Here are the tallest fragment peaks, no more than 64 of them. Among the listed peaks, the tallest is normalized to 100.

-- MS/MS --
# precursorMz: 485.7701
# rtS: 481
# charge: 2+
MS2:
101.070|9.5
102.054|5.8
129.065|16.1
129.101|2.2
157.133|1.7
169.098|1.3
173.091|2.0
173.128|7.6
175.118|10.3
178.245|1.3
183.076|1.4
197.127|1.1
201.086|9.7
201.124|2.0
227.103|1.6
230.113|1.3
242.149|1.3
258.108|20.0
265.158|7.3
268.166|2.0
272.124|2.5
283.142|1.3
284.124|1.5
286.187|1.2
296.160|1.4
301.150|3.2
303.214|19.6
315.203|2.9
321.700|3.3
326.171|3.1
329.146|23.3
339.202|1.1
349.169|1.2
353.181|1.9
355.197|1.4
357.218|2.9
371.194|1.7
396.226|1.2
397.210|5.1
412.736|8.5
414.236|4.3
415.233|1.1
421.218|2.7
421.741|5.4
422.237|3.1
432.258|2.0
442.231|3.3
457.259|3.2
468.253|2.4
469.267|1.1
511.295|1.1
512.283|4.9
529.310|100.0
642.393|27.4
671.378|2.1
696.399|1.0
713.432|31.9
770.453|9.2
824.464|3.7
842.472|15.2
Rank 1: GAEALPEKR, 0.99
Theoretical neutral mass: 969.5243 Da
Precursor error: +1.3 ppm
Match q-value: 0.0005
From protein: Heat shock protein 22 (HSP22, A0A096ZSN4)
Position in protein: 152-160
Observed mass: 969.526 Da
Residues the ladder does not order: none
Interpreted peaks: a2+ at 101.070; E immonium at 102.054; b2+ at 129.065; internal-AE-CO at 173.091; y1+ at 175.118; internal-AE-H2O at 183.076; internal-AE at 201.086; internal-PE at 227.103; a3+ at 230.113; b3+ at 258.108; y4++ at 265.158; internal-AEA at 272.124; y2-NH3+ at 286.187; a4+ at 301.150; y2+ at 303.214; y5++ at 321.700; b4+ at 329.146; internal-PEK at 355.197; y6++ at 357.218; y7-H2O++ at 412.736; a5+ at 414.236; y3-NH3+ at 415.233; y7++ at 421.741; y3+ at 432.258; b5+ at 442.231; y8++ at 457.259; y4-H2O+ at 511.295; y4-NH3+ at 512.283; y4+ at 529.310; y5+ at 642.393; y6-NH3+ at 696.399; y6+ at 713.432; y7-H2O+ at 824.464; y7+ at 842.472

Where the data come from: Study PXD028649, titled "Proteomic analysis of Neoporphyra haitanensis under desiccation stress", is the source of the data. The sample derives from Pyropia haitanensis. Proteins were digested with trypsin. Fragment spectra were generated by HCD and measured on Orbitrap Fusion Lumos.